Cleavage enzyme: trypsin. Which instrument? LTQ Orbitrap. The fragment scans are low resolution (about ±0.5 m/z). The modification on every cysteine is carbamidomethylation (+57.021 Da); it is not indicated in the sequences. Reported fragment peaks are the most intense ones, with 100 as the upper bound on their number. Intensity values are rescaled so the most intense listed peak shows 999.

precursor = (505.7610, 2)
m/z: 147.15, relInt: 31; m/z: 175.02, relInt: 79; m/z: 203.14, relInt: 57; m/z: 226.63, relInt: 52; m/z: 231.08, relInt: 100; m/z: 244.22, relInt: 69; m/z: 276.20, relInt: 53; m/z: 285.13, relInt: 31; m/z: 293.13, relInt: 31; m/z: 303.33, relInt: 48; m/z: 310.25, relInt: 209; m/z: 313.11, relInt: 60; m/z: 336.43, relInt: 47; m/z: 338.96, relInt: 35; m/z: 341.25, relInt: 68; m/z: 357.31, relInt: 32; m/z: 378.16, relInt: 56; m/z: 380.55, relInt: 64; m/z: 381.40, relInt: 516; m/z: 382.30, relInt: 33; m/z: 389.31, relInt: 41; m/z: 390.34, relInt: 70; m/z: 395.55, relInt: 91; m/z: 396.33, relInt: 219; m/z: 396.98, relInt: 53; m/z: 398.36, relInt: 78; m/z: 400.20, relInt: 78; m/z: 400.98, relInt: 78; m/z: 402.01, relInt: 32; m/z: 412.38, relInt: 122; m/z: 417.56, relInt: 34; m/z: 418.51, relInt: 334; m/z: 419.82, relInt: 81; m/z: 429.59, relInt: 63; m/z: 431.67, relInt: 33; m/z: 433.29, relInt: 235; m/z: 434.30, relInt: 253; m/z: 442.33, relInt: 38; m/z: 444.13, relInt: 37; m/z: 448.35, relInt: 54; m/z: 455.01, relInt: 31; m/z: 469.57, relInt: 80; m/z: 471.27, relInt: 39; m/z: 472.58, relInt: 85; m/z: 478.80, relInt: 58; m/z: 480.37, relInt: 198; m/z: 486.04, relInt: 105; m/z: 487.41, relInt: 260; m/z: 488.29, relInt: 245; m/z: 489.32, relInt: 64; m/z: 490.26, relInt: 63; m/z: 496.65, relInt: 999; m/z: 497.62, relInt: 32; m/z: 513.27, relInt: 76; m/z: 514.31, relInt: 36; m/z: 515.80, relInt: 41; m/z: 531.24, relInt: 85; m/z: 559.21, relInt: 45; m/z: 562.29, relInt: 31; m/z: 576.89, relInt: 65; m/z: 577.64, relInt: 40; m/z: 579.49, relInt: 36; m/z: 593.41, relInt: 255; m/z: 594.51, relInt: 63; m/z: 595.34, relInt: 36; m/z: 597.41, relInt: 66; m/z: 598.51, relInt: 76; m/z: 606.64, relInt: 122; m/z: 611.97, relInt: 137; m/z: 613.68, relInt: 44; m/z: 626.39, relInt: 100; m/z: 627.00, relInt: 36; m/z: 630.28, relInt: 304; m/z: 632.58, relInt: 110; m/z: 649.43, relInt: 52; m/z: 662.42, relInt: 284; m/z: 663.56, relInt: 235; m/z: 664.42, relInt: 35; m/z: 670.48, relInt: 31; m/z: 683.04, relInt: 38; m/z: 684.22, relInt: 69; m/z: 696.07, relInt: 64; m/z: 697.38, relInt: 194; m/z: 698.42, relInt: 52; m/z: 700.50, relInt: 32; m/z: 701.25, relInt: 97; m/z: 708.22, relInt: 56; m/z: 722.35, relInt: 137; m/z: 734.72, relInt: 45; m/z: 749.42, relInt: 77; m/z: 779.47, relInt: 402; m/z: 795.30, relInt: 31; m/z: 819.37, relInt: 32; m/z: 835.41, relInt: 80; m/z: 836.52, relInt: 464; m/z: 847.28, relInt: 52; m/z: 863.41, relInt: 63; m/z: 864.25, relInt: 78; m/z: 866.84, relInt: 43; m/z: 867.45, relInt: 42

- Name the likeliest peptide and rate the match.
  SSNELVAYK
Confidence: 0.99

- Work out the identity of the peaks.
  y2 (310.25) | y3 (381.40) | y4 (480.37) | y5 (593.41) | y6 (722.35) | y7 (836.52) | b5 (531.24) | b6 (630.28) | b7 (701.25) | b4-H2O (400.20) | b5-H2O (513.27) | b4 or y7^2 (418.51) | precursor-H2O^2 (496.65) | y3 M+1 (382.30) | y5 M+1 (594.51)

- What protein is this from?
  FACT complex subunit SPT16 (SPT16, Q7X923), residues 522 to 530; number of other genes with the same peptide: 2.